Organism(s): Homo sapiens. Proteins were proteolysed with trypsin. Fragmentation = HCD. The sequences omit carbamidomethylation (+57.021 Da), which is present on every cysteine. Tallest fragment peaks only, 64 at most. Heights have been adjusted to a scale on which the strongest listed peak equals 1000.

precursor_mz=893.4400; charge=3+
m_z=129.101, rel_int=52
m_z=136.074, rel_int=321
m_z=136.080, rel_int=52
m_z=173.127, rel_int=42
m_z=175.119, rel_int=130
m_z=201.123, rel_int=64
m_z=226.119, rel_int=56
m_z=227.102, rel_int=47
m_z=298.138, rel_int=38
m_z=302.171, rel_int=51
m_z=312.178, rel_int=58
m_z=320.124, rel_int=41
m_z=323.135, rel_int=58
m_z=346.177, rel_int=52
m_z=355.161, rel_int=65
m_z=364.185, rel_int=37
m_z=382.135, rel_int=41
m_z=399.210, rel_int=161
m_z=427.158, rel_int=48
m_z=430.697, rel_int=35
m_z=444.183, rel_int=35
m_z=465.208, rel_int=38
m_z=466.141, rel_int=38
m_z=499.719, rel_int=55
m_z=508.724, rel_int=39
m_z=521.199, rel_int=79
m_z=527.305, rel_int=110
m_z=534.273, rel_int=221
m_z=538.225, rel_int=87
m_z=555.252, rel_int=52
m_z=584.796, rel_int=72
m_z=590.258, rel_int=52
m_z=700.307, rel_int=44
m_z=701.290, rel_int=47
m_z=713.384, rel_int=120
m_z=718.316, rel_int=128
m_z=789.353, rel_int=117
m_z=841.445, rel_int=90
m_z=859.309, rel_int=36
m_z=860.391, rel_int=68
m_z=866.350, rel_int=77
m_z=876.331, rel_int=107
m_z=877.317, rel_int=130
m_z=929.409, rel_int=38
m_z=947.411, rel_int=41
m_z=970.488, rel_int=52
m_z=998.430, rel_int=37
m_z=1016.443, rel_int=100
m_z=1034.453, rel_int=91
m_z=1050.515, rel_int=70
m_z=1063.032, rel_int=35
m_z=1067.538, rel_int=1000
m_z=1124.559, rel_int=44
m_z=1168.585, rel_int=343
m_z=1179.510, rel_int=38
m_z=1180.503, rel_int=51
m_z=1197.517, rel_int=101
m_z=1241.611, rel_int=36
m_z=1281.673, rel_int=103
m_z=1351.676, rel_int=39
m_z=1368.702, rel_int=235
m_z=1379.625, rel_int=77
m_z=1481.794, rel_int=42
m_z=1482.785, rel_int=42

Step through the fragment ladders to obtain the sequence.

From precursor m/z 893.4400 and charge 3+, the neutral mass comes to 2677.298 Da.

In the y series, reading runs from the C-terminus and begins at water plus a proton (19.018):
y1 175.119: +156.101 = R
y2 312.178: +137.059 = H
y3 399.210: +87.032 = S
y4 527.305: +128.095 = K
y5 713.384: +186.079 = W
y6 841.445: +128.061 = Q
y7 970.488: +129.043 = E
y8 1067.538: +97.050 = P
y9 1168.585: +101.047 = T
y10 1281.673: +113.088 = L/I
y11 1368.702: +87.029 = S
y12 1481.794: +113.092 = L/I
MH+ - last y ion: 1196.51 = an unassigned stretch

With a proton (1.007) as the starting point, the b ladder from the N-terminus reads:
b(n) 427.158: +426.151 = an unassigned stretch
b(n) 555.252: +128.094 = K
b(n) 718.316: +163.064 = Y
b(n) 789.353: +71.037 = A
b(n) 860.391: +71.038 = A
b(n) 1034.453: +174.062 = perhaps S + S
b(n) 1197.517: +163.064 = Y

From these steps alone: <426.151>KYAA<174.062>YLSLTPEQWKSHR. Any L could be I.

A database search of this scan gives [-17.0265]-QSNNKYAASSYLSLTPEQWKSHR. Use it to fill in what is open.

- [-17.0265]-QSNN: calculated 426.150, observed 426.151
- SS: calculated 174.064, observed 174.062
The whole peptide comes to 2677.288 Da, against 2677.298 measured.

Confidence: 0.99
Ions assigned:
175.119	y1
312.178	y2
399.210	y3
527.305	y4
713.384	y5
841.445	y6
970.488	y7
1067.538	y8
534.273	y8 2+
1168.585	y9
584.796	y9 2+
1281.673	y10
1368.702	y11
1481.794	y12
427.158	b4
555.252	b5
718.316	b6
789.353	b7
860.391	b8
430.697	b8 2+
1034.453	b10
1197.517	b11
1050.515	y8-NH3
1351.676	y11-NH3
538.225	b5-NH3
700.307	b6-H2O
701.290	b6-NH3
929.409	b9-H2O
465.208	b9-H2O 2+
1016.443	b10-H2O
508.724	b10-H2O 2+
1179.510	b11-H2O
590.258	b11-H2O 2+
1379.625	b13-H2O
173.127	internal LS-CO
201.123	internal LS
227.102	internal PE
302.171	internal SLT
346.177	internal SYL-H2O
355.161	internal PEQ
364.185	internal SYL
136.074	Y immonium
1482.785	y12 M+1